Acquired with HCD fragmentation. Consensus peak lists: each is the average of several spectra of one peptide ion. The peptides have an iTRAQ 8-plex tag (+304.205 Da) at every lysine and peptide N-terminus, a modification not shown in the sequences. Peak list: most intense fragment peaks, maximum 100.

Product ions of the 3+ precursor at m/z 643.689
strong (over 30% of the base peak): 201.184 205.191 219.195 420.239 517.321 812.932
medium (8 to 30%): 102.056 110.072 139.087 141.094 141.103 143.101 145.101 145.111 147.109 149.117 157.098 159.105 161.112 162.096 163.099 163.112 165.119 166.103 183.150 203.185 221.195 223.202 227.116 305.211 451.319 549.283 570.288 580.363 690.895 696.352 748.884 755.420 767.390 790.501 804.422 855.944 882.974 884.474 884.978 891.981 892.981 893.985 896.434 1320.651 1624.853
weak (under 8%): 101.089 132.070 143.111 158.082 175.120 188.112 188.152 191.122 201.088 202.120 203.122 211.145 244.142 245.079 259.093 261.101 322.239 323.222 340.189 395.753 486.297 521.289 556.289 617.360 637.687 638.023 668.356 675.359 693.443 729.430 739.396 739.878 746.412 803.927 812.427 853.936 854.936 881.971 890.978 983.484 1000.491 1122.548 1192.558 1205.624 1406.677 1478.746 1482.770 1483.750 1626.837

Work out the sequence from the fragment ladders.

A precursor at m/z 643.689 with charge 3+ means a neutral mass of 1928.045 Da.

y fragments, read from the C-terminus, starting with one water and one proton (19.018):
y1 451.319: +432.301 = K(+304.21)
y2 580.363: +129.044 = E
y3 693.443: +113.080 = L/I
y4 790.501: +97.058 = P
How far from the last y ion to MH+? 1138.55 = an unread stretch

b fragments, read from the N-terminus, starting with one proton (1.007):
b1 420.239: +419.232 = D with the terminal +304.21
b2 549.283: +129.044 = E
b3 696.352: +147.069 = F
b4 767.390: +71.038 = A
b5 896.434: +129.044 = E
b ion 1478.746: +582.312 = an unread stretch
From the last b ion to the whole peptide (MH+, less water): 432.30 = K(+304.21)

From b 896.434, y 790.501 and the neutral mass: 243.12 = a gap (could be R + S, in either order)

Result: DEFAE{243.12}PLEK, incomplete where a mass is shown. I and L are not distinguished.

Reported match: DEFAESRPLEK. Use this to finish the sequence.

SR accounts for the 243.12 gap (calc. 243.133).
Peptide mass: 1928.046 Da (calculated).

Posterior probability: 99%
Explained peaks: [(420.239, "b1"), (517.321, "y6++"), (790.501, "y4"), (549.283, "b2"), (451.319, "y1"), (896.434, "b5"), (696.352, "b3"), (767.390, "b4"), (570.288, "b7++"), (755.420, "y10++"), (305.211, "cleaved tag"), (102.056, "imm E"), (580.363, "y2"), (690.895, "y9++"), (521.289, "a2"), (739.878, "b10++"), (668.356, "a3"), (638.023, "p-H2O+++ 13C"), (395.753, "y4++"), (1478.746, "b10"), (340.189, "int(PLE)"), (637.687, "p-H2O+++"), (1122.548, "b7-NH3"), (746.412, "y10-H2O++"), (693.443, "y3"), (675.359, "b9++"), (739.396, "a4"), (617.360, "y8++")]